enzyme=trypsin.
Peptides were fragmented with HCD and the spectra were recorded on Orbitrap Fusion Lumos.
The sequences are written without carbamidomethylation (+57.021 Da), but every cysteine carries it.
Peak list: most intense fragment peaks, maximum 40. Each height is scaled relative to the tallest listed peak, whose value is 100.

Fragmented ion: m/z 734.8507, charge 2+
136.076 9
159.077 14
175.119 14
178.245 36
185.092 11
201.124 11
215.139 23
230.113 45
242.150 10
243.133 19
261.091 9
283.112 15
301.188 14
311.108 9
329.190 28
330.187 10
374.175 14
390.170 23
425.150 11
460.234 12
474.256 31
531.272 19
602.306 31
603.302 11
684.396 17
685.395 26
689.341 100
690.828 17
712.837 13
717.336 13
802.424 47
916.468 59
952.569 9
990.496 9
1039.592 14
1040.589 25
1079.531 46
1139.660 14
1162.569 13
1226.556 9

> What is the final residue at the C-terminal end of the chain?
R, arginine.

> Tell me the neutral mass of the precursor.
Neutral mass = 2 × (m/z − 1.00728) = 1467.687 Da.

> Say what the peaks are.
175.119 y1 +R | 329.190 y3 +GP | 460.234 y4 +M | 531.272 y5 +A | 602.306 y6 +A | 689.341 y7 +S | 802.424 y8 +L | 916.468 y9 +N | 1079.531 y10 +Y | 1226.556 y11 +M[Oxidation] | 243.133 b2 +LE | 390.170 b3 +M[Oxidation] | 1162.569 y11-CH4SO | 215.139 a2 | 159.077 int SA | 201.124 int LS | 230.113 int SAA | 283.112 int M[Oxidation]Y-CO | 311.108 int M[Oxidation]Y | 425.150 int M[Oxidation]YN | 136.076 Imm-Y

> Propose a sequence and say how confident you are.
1. LEM[Oxidation]YNLSAAMGPR (confidence 0.99)

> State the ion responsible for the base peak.
The ion observed at m/z 689.341 is y7. It represents the last 7 residues (SAAMGPR), charge 1+.

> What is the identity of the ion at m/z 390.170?
m/z 390.170 is b3: the first 3 residues (LEM), charge 1+.

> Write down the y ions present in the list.
y1, y3, y4, y5, y6, y7, y8, y9, y10 and y11.